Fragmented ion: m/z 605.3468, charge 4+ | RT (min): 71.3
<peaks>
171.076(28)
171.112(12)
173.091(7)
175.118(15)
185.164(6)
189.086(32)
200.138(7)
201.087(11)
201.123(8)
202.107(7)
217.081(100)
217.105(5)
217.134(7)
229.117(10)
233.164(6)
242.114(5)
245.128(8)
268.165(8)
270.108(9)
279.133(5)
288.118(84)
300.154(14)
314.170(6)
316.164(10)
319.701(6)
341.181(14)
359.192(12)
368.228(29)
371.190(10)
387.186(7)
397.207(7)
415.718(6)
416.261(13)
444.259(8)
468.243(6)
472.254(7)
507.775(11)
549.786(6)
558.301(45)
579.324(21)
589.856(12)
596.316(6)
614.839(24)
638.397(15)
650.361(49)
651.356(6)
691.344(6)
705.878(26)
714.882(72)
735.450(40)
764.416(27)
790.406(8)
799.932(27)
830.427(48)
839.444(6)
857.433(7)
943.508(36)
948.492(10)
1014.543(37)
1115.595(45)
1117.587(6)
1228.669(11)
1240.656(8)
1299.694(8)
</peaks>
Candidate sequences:
1. DTKAGVHTFLGIPFAKPPVGPLR, 90%
Elemental formula: C114H180N30O28
Mass error: -0.1 ppm
Explained intensity: 25%
Backbone bonds with an ion: 6 of 22
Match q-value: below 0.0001
Observed mass: 2417.358 Da
Fragment ions:
<peaks>
171.076(28) "?"
171.112(12) "?"
173.091(7) "b3++"
175.118(15) "y1"
185.164(6) "?"
189.086(32) "a2"
200.138(7) "?"
201.087(11) "?"
201.123(8) "?"
202.107(7) "?"
217.081(100) "b2"
217.105(5) "?"
217.134(7) "?"
229.117(10) "?"
233.164(6) "?"
242.114(5) "?"
245.128(8) "?"
268.165(8) "int(GIP)"
270.108(9) "?"
279.133(5) "?"
288.118(84) "?"
300.154(14) "?"
314.170(6) "?"
316.164(10) "int(PFA)"
319.701(6) "y6++"
341.181(14) "?"
359.192(12) "?"
368.228(29) "y7++"
371.190(10) "?"
387.186(7) "?"
397.207(7) "?"
415.718(6) "?"
416.261(13) "?"
444.259(8) "int(PFAK)"
468.243(6) "?"
472.254(7) "?"
507.775(11) "?"
549.786(6) "?"
558.301(45) "?"
579.324(21) "?"
589.856(12) "y11++"
596.316(6) "?"
614.839(24) "?"
638.397(15) "y6"
650.361(49) "?"
651.356(6) "?"
691.344(6) "b7-H2O"
705.878(26) "?"
714.882(72) "?"
735.450(40) "y7"
764.416(27) "?"
790.406(8) "?"
799.932(27) "?"
830.427(48) "?"
839.444(6) "?"
857.433(7) "?"
943.508(36) "?"
948.492(10) "?"
1014.543(37) "?"
1115.595(45) "?"
1117.587(6) "?"
1228.669(11) "?"
1240.656(8) "b12"
1299.694(8) "?"
</peaks>
Probable co-eluting peptide: TDAVEALTALNHYQIR/3 at m/z 605.65, with b3 at 288.118; b4 at 387.186; y3 at 416.261; y4 at 579.324; y6 at 830.427; y7 at 943.508; y8 at 1014.543; y9 at 1115.595; y10 at 1228.669

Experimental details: Sample organism: Mus musculus. Experimental condition: strain: C57BL/6; material: jejunum enterocytes. The protease here was trypsin. These are HCD spectra.